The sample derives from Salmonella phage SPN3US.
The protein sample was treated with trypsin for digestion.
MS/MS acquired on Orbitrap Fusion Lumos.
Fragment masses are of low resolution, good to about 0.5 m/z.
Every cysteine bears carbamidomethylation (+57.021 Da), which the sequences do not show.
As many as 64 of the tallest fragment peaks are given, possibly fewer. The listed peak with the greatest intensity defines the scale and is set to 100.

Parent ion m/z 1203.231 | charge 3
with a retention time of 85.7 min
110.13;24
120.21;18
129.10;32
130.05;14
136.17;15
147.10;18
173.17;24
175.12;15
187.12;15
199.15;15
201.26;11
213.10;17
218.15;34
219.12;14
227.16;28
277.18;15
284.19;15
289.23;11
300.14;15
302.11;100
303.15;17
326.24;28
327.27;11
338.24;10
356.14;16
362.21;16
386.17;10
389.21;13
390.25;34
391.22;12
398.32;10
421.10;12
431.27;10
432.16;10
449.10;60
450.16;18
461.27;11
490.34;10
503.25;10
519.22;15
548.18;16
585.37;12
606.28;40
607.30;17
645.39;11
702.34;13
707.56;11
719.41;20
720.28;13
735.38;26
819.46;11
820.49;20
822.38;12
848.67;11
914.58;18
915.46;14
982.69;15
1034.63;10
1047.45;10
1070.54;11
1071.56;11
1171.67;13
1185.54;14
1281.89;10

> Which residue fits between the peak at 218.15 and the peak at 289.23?
Peak-to-peak difference 71.08; matches alanine (A), residue mass 71.04.

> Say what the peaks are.
302.11	b3
449.10	b4
606.28	y6
390.25	y4
218.15	y2
129.10	y1-18
173.17	b2
110.13	H immonium
820.49	y8
719.41	y7
450.16	b4 M+1
120.21	F immonium
147.10	y1
607.30	y6 M+1
548.18	b5
284.19	b3-18
519.22	y5
136.17	Y immonium
1185.54	y11
702.34	y7-17 or b7-18
391.22	y4 M+1
1070.54	y10
819.46	b8
289.23	y3
1281.89	y23^2
1034.63	b19^2

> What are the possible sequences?
DGEFVDGVNLHTVTM(+15.99)SHPDIIEDSYTISETAAK, probability 99%

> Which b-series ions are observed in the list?
b2, b3, b4, b5, b8 and b19.

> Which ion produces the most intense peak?
m/z 302.11 = b3; the first 3 residues (DGE), charge 1+.

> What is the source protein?
DNA-directed RNA polymerase (SPN3US_0034, G5DEC7), residues 166 to 198.

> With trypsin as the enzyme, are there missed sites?
No site was missed.